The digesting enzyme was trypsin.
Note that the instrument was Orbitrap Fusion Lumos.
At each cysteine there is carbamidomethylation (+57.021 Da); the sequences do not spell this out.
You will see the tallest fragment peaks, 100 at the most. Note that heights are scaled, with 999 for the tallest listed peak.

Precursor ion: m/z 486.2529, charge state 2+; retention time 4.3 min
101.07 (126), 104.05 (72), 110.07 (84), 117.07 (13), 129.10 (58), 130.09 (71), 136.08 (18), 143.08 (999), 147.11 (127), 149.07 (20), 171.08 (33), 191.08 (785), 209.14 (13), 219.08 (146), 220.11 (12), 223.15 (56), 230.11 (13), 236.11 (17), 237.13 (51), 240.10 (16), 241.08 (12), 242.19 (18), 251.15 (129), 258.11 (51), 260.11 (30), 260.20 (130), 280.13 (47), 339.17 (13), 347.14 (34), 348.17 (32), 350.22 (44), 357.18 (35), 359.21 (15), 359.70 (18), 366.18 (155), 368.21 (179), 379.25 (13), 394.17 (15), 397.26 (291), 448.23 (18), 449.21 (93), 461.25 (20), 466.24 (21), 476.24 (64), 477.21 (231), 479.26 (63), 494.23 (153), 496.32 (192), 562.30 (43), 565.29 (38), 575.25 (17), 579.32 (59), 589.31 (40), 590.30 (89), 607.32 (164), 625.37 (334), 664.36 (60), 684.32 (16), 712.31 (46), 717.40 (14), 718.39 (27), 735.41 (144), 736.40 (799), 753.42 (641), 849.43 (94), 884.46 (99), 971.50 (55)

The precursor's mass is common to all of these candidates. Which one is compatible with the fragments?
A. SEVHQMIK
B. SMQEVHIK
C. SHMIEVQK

B = SMQEVHIK. Matched b and y ions per candidate: 4 for A, 11 for B and 2 for C.

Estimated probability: 99%
Fragment assignments: {"736.40": "y6-17", "191.08": "a2", "753.42": "y6", "625.37": "y5", "397.26": "y3", "496.32": "y4", "368.21": "y6-18(2+)", "366.18": "internal-EVH", "494.23": "internal-QEVH", "219.08": "b2", "735.41": "y6-18", "260.20": "y2", "251.15": "internal-HI", "147.11": "y1", "101.07": "immonium Q", "884.46": "y7", "110.07": "immonium H", "104.05": "immonium M", "130.09": "y1-17", "479.26": "internal-EVHI", "129.10": "y1-18", "223.15": "internal-HI-28", "971.50": "precursor", "258.11": "internal-QE", "237.13": "internal-VH", "712.31": "b6", "350.22": "internal-VHI", "357.18": "internal-QEV", "347.14": "b3", "348.17": "internal-EVH-18", "260.11": "internal-MQ", "242.19": "y2-18", "575.25": "b5", "240.10": "internal-QE-18", "684.32": "a6", "379.25": "y3-18", "209.14": "internal-VH-28", "339.17": "internal-QEV-18", "230.11": "internal-QE-28"}